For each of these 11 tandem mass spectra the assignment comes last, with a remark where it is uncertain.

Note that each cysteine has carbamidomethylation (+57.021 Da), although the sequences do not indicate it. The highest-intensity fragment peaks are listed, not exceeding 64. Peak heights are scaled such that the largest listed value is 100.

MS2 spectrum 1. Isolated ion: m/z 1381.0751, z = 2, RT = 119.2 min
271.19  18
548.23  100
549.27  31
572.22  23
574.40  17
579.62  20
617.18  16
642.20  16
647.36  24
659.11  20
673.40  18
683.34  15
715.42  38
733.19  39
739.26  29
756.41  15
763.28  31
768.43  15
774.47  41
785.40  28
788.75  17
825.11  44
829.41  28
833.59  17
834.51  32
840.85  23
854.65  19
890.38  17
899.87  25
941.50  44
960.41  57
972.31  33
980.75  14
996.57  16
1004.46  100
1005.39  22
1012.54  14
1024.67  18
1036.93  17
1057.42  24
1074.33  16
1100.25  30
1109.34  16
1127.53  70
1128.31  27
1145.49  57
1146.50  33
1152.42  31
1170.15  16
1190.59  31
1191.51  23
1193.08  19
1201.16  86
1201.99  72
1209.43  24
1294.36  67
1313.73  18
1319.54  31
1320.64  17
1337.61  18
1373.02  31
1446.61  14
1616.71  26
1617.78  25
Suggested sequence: SSADPNSDWNAPAEEWGNWVDEER, very strong
Peak labels: y4 at 548.23, y5 at 647.36, y6 at 833.59, y8 at 1004.46, y9 at 1190.59, y10 at 1319.54, y13 at 1616.71, y19^2 at 1152.42, y20^2 at 1201.16, y22^2 at 1294.36, y23^2 at 1337.61, b6 at 572.22, b8 at 774.47, b9 at 960.41, b10 at 1074.33, b11 at 1145.49, b7-NH3 at 642.20, b8-H2O at 756.41, b10-NH3 at 1057.42, b11-H2O at 1127.53, y4 M+1 at 549.27, y8 M+1 at 1005.39, b11 M+1 at 1146.50, y9 M+1 at 1191.51, y10 M+1 at 1320.64, y13 M+1 at 1617.78

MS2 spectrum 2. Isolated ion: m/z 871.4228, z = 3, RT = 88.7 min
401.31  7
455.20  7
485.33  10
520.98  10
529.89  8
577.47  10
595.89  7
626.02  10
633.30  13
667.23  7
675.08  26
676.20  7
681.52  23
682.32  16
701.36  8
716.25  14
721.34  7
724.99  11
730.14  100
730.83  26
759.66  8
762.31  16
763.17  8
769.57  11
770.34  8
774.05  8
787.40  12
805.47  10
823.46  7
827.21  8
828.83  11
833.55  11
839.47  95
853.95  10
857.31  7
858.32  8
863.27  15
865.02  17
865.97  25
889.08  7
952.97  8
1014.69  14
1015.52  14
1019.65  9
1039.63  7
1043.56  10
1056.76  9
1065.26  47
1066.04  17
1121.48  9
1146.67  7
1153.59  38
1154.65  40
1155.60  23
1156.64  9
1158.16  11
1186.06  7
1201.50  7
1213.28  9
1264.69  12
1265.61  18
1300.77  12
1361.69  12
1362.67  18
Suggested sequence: LALPGHAESYN[+0.9840]PPPEYLLSEEER, very weak
Peak labels: y6 at 762.31, y10 at 1264.69, y11 at 1361.69, y11^2 at 681.52, y12^2 at 730.14, y13^2 at 787.40, y20^2 at 1158.16, b10 at 1039.63, b11 at 1154.65, b13^2 at 675.08, y6 M+1 at 763.17, b11 M+1 at 1155.60

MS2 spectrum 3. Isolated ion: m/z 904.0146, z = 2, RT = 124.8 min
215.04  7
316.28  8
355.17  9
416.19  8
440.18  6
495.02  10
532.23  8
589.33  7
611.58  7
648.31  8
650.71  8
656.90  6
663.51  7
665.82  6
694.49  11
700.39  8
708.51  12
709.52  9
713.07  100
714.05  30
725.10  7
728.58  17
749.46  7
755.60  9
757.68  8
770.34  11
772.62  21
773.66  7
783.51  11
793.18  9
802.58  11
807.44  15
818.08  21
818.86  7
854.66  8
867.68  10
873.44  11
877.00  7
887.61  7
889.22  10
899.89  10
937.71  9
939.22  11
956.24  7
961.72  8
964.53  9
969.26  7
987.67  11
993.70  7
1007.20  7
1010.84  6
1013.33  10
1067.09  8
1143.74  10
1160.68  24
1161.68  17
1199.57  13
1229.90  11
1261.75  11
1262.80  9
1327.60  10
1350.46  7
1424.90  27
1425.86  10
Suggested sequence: TAPIPGATLLDDLITPAK, moderate
Peak labels: y4 at 416.19, y11 at 1199.57, y13 at 1327.60, y14 at 1424.90, y14^2 at 713.07, y16^2 at 818.08, a4 at 355.17, y14 M+1 at 1425.86

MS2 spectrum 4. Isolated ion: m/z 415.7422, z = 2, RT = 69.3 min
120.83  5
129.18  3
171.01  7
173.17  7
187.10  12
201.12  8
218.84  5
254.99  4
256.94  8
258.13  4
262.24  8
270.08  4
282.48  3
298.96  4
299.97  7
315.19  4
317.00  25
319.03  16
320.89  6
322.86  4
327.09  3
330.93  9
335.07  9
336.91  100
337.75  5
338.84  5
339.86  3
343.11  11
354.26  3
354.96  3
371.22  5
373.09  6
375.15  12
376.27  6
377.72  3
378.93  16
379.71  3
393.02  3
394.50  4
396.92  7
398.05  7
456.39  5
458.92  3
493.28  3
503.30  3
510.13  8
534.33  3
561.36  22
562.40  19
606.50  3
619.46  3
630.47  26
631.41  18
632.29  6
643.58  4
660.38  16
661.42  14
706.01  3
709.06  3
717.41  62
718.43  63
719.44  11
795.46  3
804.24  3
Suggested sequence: LGVWLDK, strong
Peak labels: y2 at 262.24, y3 at 375.15, y4 at 561.36, y5 at 660.38, y5^2 at 330.93, y6 at 717.41, b4 at 456.39, y1-H2O at 129.18

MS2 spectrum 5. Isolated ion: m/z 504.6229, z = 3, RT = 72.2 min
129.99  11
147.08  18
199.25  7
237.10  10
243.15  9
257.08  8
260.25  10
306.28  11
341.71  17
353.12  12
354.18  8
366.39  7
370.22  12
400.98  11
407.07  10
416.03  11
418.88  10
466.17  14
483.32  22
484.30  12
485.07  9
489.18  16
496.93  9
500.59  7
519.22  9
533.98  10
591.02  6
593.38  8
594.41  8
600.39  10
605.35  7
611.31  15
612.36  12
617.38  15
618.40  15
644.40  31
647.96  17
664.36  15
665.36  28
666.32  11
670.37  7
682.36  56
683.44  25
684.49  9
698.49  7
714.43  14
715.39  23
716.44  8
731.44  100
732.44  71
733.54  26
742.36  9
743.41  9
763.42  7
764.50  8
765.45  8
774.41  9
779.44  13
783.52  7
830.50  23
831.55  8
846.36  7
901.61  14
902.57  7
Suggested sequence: QQLLQAVNQQLTK, very strong
Peak labels: y1 at 147.08, y4 at 489.18, y5 at 617.38, y6 at 731.44, y6^2 at 366.39, y7 at 830.50, y7^2 at 416.03, y8 at 901.61, b2 at 257.08, b3 at 370.22, b4 at 483.32, b5 at 611.31, b6 at 682.36, b6^2 at 341.71, y5-NH3 at 600.39, y6-NH3 at 714.43, b5-H2O at 593.38, b6-H2O at 664.36, b7-H2O at 763.42, y7 M+1 at 831.55, y8 M+1 at 902.57

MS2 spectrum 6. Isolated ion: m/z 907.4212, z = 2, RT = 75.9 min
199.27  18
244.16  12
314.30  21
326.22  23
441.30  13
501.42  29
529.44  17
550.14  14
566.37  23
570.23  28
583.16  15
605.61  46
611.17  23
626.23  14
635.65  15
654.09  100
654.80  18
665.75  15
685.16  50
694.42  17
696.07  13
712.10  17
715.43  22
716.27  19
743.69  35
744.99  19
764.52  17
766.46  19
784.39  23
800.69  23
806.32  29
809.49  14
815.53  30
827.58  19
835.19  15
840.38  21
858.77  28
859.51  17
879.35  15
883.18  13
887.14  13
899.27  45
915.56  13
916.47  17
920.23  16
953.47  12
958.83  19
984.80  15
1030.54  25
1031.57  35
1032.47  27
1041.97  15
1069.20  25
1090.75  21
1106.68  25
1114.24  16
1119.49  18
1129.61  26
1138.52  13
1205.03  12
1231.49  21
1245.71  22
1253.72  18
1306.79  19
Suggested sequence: PLDEDDVDTVVDEQPK, very strong
Peak labels: y2 at 244.16, y4 at 501.42, y6 at 715.43, y8 at 915.56, y9 at 1030.54, y10 at 1129.61, y13^2 at 744.99, b3 at 326.22, b5 at 570.23, b6 at 685.16, b7 at 784.39, b7-H2O at 766.46

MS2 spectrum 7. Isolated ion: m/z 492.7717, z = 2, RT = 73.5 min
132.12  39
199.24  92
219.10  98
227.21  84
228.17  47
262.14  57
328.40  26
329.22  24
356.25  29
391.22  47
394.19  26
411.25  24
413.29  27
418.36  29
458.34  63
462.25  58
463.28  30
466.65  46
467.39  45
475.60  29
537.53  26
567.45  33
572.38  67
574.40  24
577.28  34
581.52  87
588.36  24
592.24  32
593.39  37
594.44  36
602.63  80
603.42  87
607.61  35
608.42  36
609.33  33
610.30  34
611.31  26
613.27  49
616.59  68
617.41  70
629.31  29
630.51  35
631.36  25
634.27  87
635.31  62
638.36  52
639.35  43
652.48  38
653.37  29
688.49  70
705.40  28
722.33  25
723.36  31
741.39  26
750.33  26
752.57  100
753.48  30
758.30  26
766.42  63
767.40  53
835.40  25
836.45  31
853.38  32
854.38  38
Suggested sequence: ILEGPQQSL, very strong
Peak labels: y1 at 132.12, y2 at 219.10, y5 at 572.38, y6 at 629.31, y7 at 758.30, b2 at 227.21, b3 at 356.25, b4 at 413.29, b6 at 638.36, b7 at 766.42, b8 at 853.38, y7-NH3 at 741.39, b8-H2O at 835.40, a2 at 199.24

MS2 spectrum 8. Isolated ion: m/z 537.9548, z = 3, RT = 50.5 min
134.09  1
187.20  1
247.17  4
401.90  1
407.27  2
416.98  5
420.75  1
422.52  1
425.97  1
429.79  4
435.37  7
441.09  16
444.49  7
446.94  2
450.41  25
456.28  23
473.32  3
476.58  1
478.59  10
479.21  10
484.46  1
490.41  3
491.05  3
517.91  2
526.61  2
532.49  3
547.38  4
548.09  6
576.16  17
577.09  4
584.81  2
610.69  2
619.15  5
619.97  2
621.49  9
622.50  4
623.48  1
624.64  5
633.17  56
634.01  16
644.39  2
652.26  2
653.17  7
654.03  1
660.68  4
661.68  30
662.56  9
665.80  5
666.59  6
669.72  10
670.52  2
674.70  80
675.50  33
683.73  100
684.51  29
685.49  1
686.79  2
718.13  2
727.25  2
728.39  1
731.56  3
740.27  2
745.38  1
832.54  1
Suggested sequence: not identified

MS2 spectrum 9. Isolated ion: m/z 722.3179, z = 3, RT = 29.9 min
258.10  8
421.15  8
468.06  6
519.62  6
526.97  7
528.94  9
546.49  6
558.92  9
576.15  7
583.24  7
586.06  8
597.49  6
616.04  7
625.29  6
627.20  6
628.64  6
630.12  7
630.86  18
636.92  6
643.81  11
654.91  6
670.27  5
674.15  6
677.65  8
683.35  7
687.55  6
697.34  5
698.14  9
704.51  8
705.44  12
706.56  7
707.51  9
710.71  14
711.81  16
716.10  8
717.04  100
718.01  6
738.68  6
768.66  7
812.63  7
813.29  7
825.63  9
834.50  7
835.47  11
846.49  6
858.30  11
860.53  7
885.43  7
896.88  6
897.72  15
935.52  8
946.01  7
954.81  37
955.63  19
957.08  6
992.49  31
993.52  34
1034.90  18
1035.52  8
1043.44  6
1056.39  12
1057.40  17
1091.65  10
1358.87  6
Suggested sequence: PCNGNSLDESVGTEEGSEKR, very strong
Peak labels: y6 at 705.44, y7 at 834.50, y8 at 935.52, y9 at 992.49, y10 at 1091.65, y10^2 at 546.49, y13^2 at 711.81, y14^2 at 768.66, y17^2 at 897.72, y18^2 at 954.81, y19^2 at 1034.90, b2 at 258.10, b6 at 630.12, b8 at 858.30, b12^2 at 616.04, b10-H2O at 1056.39, b10-NH3 at 1057.40, b10-H2O^2 at 528.94, y6 M+1 at 706.56

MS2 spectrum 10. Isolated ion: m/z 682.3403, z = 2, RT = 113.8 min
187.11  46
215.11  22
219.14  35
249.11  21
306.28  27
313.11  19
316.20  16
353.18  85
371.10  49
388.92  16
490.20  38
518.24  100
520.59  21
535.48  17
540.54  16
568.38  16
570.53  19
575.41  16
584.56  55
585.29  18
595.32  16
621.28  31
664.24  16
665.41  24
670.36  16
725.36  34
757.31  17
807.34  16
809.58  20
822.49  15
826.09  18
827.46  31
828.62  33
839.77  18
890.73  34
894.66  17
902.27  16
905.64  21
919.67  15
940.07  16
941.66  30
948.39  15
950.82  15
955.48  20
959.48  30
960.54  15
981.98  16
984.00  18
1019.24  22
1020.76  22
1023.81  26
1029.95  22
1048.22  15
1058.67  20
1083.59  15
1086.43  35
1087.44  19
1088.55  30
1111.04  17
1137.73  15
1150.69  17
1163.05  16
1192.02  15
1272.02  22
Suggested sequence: TISSPAWSEVSSL, very strong
Peak labels: y2 at 219.14, y3 at 306.28, y6 at 621.28, y7 at 807.34, b2 at 215.11, b9 at 959.48, b4-H2O at 371.10, b7-H2O at 725.36, a2 at 187.11, b9 M+1 at 960.54

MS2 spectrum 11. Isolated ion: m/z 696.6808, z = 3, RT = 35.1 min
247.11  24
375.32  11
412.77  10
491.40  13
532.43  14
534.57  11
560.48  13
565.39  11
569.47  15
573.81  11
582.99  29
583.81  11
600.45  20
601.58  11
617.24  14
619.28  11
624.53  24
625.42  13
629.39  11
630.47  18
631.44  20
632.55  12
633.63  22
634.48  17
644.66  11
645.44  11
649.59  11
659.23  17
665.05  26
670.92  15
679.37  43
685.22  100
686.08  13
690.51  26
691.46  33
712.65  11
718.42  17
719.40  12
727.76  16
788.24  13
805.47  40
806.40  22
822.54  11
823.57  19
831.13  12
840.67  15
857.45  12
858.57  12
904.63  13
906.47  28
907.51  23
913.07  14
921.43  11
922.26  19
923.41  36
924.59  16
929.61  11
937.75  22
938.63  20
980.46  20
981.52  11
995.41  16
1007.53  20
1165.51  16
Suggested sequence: VDTGKEPPVGTTTSTQNKPM, very strong
Peak labels: y2 at 247.11, y3 at 375.32, y5 at 617.24, y6 at 718.42, y7 at 805.47, y8 at 906.47, y9 at 1007.53, y11 at 1165.51, y18^2 at 937.75, b6 at 630.47, b8^2 at 412.77, b9 at 923.41, b10 at 980.46, b17^2 at 857.45, b18^2 at 921.43, b9 M+1 at 924.59, b10 M+1 at 981.52

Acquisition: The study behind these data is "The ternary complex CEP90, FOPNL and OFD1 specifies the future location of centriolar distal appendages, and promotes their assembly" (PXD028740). The sample under study is from Homo sapiens. Conditions of this sample: strain: HEK293 Flp-In T-REx; material: centrosome-nucleus complexes; extract: streptavidin pull-down (BioID). Digested with trypsin. How were the spectra acquired? On Orbitrap Fusion, using CID. Fragment m/z values are accurate only to about 0.5.